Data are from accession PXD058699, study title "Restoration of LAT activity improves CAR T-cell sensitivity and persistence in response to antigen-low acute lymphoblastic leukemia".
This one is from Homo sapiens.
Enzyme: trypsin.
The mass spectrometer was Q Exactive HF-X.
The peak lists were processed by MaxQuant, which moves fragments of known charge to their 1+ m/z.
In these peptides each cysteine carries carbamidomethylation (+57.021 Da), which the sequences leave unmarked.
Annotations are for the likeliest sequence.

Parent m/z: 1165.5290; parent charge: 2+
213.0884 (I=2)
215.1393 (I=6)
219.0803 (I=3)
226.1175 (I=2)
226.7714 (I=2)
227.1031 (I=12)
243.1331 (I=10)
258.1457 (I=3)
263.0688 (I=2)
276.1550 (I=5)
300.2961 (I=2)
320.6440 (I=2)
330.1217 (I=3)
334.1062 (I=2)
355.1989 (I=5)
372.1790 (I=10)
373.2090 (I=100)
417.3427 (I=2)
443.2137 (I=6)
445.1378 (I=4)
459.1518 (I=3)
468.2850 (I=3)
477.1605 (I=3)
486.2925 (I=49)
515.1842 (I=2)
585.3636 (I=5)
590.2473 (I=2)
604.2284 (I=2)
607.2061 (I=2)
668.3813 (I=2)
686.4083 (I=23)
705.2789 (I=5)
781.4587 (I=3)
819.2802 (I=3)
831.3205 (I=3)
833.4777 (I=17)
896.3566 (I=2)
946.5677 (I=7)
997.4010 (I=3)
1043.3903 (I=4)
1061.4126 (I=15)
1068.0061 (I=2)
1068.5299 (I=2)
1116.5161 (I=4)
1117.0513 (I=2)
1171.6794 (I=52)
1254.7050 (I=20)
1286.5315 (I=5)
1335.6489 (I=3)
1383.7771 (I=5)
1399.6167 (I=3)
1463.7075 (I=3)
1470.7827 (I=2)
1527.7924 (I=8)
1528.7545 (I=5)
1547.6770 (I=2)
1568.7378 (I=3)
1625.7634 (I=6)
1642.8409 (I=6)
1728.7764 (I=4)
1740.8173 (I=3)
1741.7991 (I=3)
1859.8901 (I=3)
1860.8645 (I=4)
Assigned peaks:
- y3, 373.2090
- y10, 1171.6794
- y4, 486.2925
- y6, 686.4083
- y11-H3PO4, 1254.7050
- y7, 833.4777
- b10-H3PO4, 1061.4126
- int(PE), 227.1031
- b2, 243.1331
- b3, 372.1790
- y14-H3PO4, 1527.7924
- y8, 946.5677
- b4, 443.2137
- a2, 215.1393
- y15-H3PO4, 1642.8409
- y14, 1625.7634
- y12-H3PO4, 1383.7771
- y2, 276.1550
- y5, 585.3636
- b6, 705.2789
- y3-H2O, 355.1989
- b12-H3PO4, 1286.5315
- y2-H2O, 258.1457
- y15, 1740.8173
- y12-H2O, 1463.7075
- b8-H2O, 831.3205
- y13, 1568.7378
- b13-H3PO4, 1399.6167
- int(AM(ox)), 219.0803
- y11-NH3, 1335.6489
- y4-H2O, 468.2850
- b17-H3PO4, 1859.8901
- y13-H3PO4, 1470.7827
- int(PQ), 226.1175
- int(AM(ox)D), 334.1062
- b5, 590.2473
- int(M(ox)D), 263.0688
Best hit: IEEAM(ox)DGSET(ph)PQLFTVLPEK (90%) or IEEAM(ox)DGS(ph)ETPQLFTVLPEK (10%)
Cleavages seen: 14 of 19
From protein: Splicing factor 3B subunit 2 (SF3B2, Q13435)
Residues: 771-790
Organism: Homo sapiens
Precursor neutral mass: 2329.043 Da